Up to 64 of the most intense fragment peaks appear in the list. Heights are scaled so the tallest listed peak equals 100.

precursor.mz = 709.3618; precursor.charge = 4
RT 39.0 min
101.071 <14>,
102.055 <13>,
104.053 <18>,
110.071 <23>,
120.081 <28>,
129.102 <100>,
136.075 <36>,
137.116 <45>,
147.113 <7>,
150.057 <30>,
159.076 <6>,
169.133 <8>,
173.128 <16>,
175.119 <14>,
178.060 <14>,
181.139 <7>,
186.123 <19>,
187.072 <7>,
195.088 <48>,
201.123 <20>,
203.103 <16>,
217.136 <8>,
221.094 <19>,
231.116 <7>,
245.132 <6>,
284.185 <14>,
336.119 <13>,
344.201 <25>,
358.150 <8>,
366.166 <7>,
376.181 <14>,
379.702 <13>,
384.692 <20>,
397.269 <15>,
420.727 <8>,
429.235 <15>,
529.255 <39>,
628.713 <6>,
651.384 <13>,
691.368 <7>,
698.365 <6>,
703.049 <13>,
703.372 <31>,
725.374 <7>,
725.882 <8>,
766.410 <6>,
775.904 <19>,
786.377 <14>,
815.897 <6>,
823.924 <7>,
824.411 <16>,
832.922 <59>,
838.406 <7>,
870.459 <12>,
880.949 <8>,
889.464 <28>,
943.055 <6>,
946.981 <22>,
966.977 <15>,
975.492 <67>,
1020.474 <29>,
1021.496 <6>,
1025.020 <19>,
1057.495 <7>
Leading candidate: GHYKQATVGDINTERPGMLDFTGKAK
Conf.: very likely
Calculated monoisotopic mass: 2833.4181 Da; Precursor mass error: -0.0 ppm; Stretches of unproven order: G1-H2, K4-T7, E14-L19, F21-A25
Ion assignments: 101.07 (imm Q) | 102.06 (imm E) | 104.05 (imm M) | 110.07 (imm H) | 120.08 (imm F) | 129.10 (y(1)-H2O) | 136.08 (imm Y) | 147.11 (y(1)) | 159.08 (TG internal) | 186.12 (GK internal) | 195.09 (b(2)) | 201.12 (y(2)-NH3) | 217.14 (ML-CO internal) | 245.13 (ML internal) | 358.15 (b(3)) | 384.69 (b(7)-H2O^2) | 529.26 (b(10)^2) | 651.38 (y(6)) | 725.37 (y(13)^2) | 725.88 (y(13)^2 13C) | 766.41 (y(7)) | 775.90 (y(14)^2) | 786.38 (b(7)) | 823.92 (y(15)-H2O^2) | 824.41 (y(15)-NH3^2) | 832.92 (y(15)^2) | 880.95 (y(16)-NH3^2) | 889.46 (y(16)^2) | 946.98 (y(17)^2) | 966.98 (y(18)-NH3^2) | 975.49 (y(18)^2) | 1025.02 (y(19)^2) | 1057.50 (b(10))

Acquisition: The sample was obtained from Homo sapiens. Conditions of this sample: material: cell lysate; method: SILAC, Q Exactive; silac pair: MCF-10A vs MCF-7. Fragmentation was done with HCD.